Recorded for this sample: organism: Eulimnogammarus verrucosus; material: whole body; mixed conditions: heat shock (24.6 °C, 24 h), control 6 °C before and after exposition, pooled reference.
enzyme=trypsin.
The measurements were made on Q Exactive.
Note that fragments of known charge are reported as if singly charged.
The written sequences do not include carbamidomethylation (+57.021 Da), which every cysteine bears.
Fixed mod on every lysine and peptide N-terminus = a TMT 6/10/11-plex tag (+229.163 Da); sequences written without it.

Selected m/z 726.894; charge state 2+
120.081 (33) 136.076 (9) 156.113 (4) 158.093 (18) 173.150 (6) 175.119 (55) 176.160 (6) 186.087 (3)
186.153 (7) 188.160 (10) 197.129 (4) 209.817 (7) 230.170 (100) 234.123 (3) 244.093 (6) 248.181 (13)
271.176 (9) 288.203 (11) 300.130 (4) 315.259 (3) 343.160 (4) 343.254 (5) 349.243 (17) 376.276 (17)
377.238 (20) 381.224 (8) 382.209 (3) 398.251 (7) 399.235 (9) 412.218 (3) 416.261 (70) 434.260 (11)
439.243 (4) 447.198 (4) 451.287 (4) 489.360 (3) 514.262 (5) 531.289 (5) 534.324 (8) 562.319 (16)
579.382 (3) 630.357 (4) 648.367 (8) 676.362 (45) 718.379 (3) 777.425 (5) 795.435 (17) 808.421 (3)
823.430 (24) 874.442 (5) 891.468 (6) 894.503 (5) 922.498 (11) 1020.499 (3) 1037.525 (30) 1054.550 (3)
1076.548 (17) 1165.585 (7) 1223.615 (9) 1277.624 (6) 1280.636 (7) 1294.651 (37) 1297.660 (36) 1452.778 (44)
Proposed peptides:
1. FGQNFVDQLR (high)
Explained intensity: 74% | Cleavages seen: 9 of 9 | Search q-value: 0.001 | Neutral mass: 1451.773 Da
Identified fragments: [(120.08, "imm. F"), (158.09, "y1-NH3+"), (175.12, "y1+"), (186.09, "int GQ"), (230.17, "tag ion"), (244.09, "int DQ"), (271.18, "y2-NH3+"), (288.20, "y2+"), (300.13, "int GQN"), (343.16, "int VDQ"), (349.24, "a1+"), (377.24, "b1+"), (398.25, "y3-H2O+"), (399.24, "y3-NH3+"), (416.26, "y3+"), (434.26, "b2+"), (447.20, "int GQNF"), (514.26, "y4-NH3+"), (531.29, "y4+"), (534.32, "a3+"), (562.32, "b3+"), (630.36, "y5+"), (648.37, "a4+"), (676.36, "b4+"), (718.38, "p-NH3++"), (777.43, "y6+"), (795.44, "a5+"), (823.43, "b5+"), (874.44, "y7-NH3+"), (891.47, "y7+"), (894.50, "a6+"), (922.50, "b6+"), (1020.50, "b7-NH3+"), (1037.53, "b7+"), (1076.55, "y9+"), (1165.59, "b8+"), (1452.78, "p+")]